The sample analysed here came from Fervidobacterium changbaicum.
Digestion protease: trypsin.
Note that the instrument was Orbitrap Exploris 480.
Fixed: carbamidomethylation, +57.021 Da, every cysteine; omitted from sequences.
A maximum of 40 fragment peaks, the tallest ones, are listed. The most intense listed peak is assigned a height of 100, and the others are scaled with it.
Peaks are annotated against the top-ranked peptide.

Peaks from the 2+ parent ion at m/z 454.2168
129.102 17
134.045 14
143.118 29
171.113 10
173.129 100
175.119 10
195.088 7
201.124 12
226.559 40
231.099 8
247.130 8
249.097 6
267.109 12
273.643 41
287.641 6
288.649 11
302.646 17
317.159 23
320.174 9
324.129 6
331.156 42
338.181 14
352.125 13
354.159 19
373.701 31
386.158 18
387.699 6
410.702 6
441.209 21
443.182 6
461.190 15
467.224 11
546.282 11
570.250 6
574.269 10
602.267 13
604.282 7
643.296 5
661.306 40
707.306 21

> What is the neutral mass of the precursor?
906.419 Da, i.e. (m/z − 1.00728) × 2.

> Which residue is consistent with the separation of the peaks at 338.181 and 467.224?
The spacing of 129.043 matches glutamate (E), whose residue mass is 129.043.

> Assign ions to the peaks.
- y1, 134.05
- y2, 247.13
- y4, 441.21
- y5, 570.25
- y6, 707.31
- y6^2, 354.16
- y7^2, 410.70
- b2, 201.12
- b3, 338.18
- b4, 467.22
- b5, 604.28
- b5^2, 302.65
- b6, 661.31
- b6^2, 331.16
- b7^2, 387.70
- b3-H2O, 320.17
- b6-H2O, 643.30
- a2, 173.13
- internal GI-CO, 143.12
- internal GI, 171.11
- internal HG, 195.09
- internal HE-H2O, 249.10
- internal HE, 267.11
- internal EHG, 324.13
- internal HEHG, 461.19

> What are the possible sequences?
SLHEHGID [99%]

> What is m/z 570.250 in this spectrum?
The ion y5 gives the peak at m/z 570.250; it corresponds to the last 5 residues (EHGID), charge 1+.

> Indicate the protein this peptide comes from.
NADH-dependent alcohol dehydrogenase (CBS1_07345, A0ABX5QTG6), residues 55 to 62.

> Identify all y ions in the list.
y1, y2, y4, y5, y6 and y7.